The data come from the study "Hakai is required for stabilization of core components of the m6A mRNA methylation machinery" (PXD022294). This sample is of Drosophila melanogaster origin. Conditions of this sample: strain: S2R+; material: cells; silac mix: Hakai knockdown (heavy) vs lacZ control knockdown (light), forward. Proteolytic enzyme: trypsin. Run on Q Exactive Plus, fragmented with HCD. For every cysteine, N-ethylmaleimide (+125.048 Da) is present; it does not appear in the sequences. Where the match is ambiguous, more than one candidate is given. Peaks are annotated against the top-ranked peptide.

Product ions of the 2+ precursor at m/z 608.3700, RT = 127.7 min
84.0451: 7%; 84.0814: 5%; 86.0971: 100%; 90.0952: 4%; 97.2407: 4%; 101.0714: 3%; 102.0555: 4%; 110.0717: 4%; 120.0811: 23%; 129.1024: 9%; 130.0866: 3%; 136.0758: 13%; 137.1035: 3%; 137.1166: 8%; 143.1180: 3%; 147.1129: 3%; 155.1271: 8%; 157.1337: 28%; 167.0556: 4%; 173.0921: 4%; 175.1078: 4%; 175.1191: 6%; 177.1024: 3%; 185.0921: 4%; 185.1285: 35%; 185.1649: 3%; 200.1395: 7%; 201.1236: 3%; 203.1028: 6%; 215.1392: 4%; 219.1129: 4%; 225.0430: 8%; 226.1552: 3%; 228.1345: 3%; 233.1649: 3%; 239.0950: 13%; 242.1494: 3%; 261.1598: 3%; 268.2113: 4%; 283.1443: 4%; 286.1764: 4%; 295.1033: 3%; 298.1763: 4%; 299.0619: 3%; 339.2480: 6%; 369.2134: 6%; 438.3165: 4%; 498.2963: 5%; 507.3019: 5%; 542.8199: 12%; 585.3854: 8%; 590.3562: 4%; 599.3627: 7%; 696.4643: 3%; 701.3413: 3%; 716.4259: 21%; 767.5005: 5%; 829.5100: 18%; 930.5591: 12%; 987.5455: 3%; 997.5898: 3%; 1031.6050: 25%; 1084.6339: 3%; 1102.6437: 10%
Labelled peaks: 86.10 is immonium L/I | 120.08 is immonium F | 137.12 is y1-H2O | 155.13 is y1 | 157.13 is a2 | 173.09 is AT internal | 175.11 is TT-CO internal | 185.09 is TT-H2O internal | 185.13 is b2 | 203.10 is TT internal | 215.14 is TL internal | 268.21 is y2 | 286.18 is b3 | 339.25 is y3 | 369.21 is b4-H2O | 438.32 is y4 | 507.30 is y9-H2O(2+) | 542.82 is y10-H2O(2+) | 585.39 is y5 | 599.36 is parent-H2O(2+) | 716.43 is y6 | 829.51 is y7 | 930.56 is y8 | 1031.61 is y9 | 1084.63 is y10-H2O | 1102.64 is y10
Proposed peptides: {"IATTLMFVALK[Label:13C(6)15N(2)]": 0.99}
Explained intensity: 68%
Bond coverage: 10 of 10
Source protein: THO complex subunit 5 (thoc5, Q9W1F4)
Taxon: Drosophila melanogaster
Neutral mass: 1214.725 Da